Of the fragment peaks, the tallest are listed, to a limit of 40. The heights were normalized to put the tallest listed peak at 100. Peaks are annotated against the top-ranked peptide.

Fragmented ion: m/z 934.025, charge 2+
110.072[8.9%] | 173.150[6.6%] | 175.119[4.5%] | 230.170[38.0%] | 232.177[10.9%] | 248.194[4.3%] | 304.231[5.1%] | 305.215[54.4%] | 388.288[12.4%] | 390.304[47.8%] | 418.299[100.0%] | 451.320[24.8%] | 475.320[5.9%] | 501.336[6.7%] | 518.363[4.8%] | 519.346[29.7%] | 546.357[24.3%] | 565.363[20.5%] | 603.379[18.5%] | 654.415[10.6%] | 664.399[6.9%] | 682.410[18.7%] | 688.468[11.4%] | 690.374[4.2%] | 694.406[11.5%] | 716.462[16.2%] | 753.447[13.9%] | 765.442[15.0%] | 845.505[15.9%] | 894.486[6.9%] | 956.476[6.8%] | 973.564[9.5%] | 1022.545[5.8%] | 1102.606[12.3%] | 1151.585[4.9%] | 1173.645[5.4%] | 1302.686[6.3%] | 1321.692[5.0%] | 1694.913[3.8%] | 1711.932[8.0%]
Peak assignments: y1 +K[TMTpro] (451.32) | y2 +N (565.36) | y3 +E (694.41) | y4 +A (765.44) | y5 +E (894.49) | y6 +Q (1022.55) | y7 +E (1151.59) | y9 +GL (1321.69) | b1 +[TMTpro]-L (418.30) | b2 +Q (546.36) | b3 +G (603.38) | b4 +L (716.46) | b5 +E (845.51) | b6 +Q (973.56) | b7 +E (1102.61) | b8 +A (1173.65) | b9 +E (1302.69) | a1 (390.30) | a2 (518.36) | a4 (688.47) | intact tag (305.22)
Candidates, best first:
1. [TMTpro]-LQGLEQEAENK[TMTpro]	99%
Mods: a TMTpro tag on the N-terminus and a TMTpro tag on K11
Molecular formula: C68[13C]14H137N17[15N]4O27
Intensity explained: 67%
Bond coverage: 10 of 10
From protein: Cingulin (CGN, Q9P2M7)
Position in protein: 943-953
Precursor neutral mass: 1866.035 Da

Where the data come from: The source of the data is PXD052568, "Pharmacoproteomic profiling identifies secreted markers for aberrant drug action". Derived from Homo sapiens. Sample details: strain: HepaRG. Proteolytic enzyme: trypsin.